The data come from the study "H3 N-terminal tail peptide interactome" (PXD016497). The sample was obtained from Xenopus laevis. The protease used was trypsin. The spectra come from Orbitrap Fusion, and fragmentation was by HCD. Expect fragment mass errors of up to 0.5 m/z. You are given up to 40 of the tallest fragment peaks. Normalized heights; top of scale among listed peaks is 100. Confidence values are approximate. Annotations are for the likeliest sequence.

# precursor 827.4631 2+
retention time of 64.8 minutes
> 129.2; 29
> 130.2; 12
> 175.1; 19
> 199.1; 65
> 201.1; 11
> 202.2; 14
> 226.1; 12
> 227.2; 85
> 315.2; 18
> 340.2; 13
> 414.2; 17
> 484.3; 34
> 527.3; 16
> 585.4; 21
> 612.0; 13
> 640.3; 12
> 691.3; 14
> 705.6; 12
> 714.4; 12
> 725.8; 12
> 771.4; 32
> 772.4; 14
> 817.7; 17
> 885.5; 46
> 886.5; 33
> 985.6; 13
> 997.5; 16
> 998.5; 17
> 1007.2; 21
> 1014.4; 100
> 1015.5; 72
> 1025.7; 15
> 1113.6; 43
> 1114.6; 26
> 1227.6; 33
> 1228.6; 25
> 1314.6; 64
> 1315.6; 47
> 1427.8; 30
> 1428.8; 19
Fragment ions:
175.1,y1
484.3,y4
585.4,y5
714.4,y6
771.4,y7
885.5,y8
1014.4,y9
1113.6,y10
1227.6,y11
1314.6,y12
1427.8,y13
227.2,b2
340.2,b3
640.3,b6
997.5,y9-NH3
705.6,y13-H2O(2+)
199.1,a2
772.4,y7 M+1
886.5,y8 M+1
1015.5,y9 M+1
1114.6,y10 M+1
1228.6,y11 M+1
1315.6,y12 M+1
1428.8,y13 M+1
Best match: LLLSNVENGETPVLR
Match confidence: 99%
Modified residues: none
Elemental formula: C72H124N20O24
Error: +1.2 ppm
Share of listed intensity explained: 78%
Backbone bonds with an ion: 11 of 14
Order not shown by the fragments: P12-L14